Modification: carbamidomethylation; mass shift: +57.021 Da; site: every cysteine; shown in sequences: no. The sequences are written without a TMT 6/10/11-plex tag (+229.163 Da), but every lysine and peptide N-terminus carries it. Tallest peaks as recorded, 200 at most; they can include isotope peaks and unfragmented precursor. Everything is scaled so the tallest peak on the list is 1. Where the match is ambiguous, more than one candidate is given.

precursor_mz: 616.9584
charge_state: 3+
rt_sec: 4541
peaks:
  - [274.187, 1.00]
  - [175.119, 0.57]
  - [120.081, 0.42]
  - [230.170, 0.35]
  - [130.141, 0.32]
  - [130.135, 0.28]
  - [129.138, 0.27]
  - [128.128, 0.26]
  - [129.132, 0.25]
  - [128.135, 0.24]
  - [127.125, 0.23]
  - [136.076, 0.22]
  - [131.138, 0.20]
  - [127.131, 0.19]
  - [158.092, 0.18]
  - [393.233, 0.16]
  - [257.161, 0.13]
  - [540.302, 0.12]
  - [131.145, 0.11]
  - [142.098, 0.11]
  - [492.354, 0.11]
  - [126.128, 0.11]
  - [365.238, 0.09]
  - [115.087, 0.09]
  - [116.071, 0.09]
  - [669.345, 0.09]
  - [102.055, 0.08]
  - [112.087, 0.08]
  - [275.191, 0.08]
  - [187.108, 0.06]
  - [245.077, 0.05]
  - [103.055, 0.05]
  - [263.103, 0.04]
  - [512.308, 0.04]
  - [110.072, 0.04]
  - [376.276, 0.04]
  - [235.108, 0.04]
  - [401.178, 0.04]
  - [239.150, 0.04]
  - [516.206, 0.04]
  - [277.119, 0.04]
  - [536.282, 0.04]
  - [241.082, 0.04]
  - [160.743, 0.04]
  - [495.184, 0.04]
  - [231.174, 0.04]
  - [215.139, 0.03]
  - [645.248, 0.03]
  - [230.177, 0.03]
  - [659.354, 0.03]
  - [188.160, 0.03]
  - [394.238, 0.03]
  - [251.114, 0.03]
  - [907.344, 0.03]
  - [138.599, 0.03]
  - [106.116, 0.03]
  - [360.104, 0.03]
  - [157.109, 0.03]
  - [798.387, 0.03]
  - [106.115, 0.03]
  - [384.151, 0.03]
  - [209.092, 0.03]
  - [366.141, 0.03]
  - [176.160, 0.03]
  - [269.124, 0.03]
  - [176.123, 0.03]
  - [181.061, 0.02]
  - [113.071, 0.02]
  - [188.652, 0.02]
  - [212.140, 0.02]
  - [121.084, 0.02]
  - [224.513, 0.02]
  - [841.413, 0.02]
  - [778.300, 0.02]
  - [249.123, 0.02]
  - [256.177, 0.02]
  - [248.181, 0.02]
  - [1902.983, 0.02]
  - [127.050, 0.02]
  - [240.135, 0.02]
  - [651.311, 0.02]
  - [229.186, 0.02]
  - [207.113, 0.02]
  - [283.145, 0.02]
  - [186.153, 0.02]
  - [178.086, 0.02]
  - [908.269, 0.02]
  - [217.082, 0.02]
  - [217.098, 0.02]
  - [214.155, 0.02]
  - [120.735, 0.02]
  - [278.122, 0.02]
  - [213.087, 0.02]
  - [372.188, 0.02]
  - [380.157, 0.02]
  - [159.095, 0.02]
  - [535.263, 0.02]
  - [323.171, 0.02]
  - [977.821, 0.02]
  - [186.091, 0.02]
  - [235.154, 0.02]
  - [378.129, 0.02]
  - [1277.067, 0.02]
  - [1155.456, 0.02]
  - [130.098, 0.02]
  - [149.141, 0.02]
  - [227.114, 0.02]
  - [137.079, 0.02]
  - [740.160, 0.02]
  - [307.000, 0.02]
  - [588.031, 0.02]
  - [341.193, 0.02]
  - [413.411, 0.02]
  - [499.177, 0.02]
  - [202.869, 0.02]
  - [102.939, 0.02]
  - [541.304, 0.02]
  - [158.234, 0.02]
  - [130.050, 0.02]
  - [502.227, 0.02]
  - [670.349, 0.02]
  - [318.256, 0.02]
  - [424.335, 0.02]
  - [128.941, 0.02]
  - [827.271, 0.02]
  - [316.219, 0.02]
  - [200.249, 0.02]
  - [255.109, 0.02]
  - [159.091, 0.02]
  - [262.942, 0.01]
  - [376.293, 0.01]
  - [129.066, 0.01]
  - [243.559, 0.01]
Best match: YFEERDEDFDVR (confidence 0.99)
Elemental formula: C79[13C]4H118N19[15N]O28
Calculated monoisotopic mass: 1847.8529 Da
Precursor error: +0.3 ppm
Explained intensity: 75%
Bonds covered: 9 of 11
Measured neutral mass: 1847.853 Da
Residues the ladder does not order: R5-D6, F9-D10
Peak assignments:
mz,ion
175.119,y1
274.187,y2
536.282,y4
651.311,y5
393.233,b1
540.302,b2
669.345,b3
798.387,b4
535.263,b6++
157.109,y1-H2O
158.092,y1-NH3
256.177,y2-H2O
257.161,y2-NH3
372.188,y3-NH3
365.238,a1
512.308,a2
217.082,internal DE-CO
235.108,internal DF-CO
245.077,internal DE
249.123,internal FE-CO
263.103,internal DF
277.119,internal FE
360.104,internal DED
378.129,internal DFD
401.178,internal ERD
516.206,internal RDED
102.055,Imm-E
112.087,Imm-R-NH3
120.081,Imm-F
136.076,Imm-Y
230.170,cleaved tag
126.128,tag reporter
127.125,tag reporter
127.131,tag reporter
128.128,tag reporter
128.135,tag reporter
129.132,tag reporter
129.138,tag reporter
130.135,tag reporter
130.141,tag reporter
131.138,tag reporter
131.145,tag reporter
121.084,Imm-F isotope
137.079,Imm-Y isotope
159.095,y1-NH3 isotope
176.123,y1 isotope
231.174,cleaved tag isotope
275.191,y2 isotope
394.238,b1 isotope
541.304,b2 isotope
670.349,b3 isotope

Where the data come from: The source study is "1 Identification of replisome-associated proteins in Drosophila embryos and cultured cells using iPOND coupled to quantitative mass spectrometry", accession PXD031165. The material is from Drosophila melanogaster. Conditions of this sample: material: whole embryos; time: 3-5 h after egg laying (post-MZT); extract: iPOND streptavidin pull-down of EdU-labelled nascent chromatin; multiplexed conditions: EdU pulse and thymidine chase replicates. Protease for the digest: trypsin. Fragmentation | HCD.